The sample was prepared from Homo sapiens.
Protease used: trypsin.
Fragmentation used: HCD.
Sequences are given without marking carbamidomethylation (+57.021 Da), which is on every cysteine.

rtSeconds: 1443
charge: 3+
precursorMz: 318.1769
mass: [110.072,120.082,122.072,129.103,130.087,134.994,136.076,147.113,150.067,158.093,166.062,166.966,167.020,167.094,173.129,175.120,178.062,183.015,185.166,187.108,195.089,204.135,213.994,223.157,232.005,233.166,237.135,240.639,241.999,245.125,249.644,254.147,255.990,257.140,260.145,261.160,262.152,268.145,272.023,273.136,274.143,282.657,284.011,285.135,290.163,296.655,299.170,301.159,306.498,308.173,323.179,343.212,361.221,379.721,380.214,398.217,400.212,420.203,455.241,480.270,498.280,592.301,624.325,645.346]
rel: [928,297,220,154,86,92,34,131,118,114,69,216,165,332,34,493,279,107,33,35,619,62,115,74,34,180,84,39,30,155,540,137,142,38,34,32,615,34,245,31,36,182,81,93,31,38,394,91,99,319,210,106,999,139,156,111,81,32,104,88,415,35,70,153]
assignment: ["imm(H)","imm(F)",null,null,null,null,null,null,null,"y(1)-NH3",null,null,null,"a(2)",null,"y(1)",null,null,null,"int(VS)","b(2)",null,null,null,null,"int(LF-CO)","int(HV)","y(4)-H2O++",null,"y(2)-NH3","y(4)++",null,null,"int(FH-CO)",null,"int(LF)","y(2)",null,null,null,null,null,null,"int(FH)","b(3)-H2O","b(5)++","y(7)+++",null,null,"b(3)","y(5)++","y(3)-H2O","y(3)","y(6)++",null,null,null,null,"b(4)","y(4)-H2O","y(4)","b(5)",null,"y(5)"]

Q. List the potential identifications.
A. GHLFHVSR
Reliability: very strong, 99%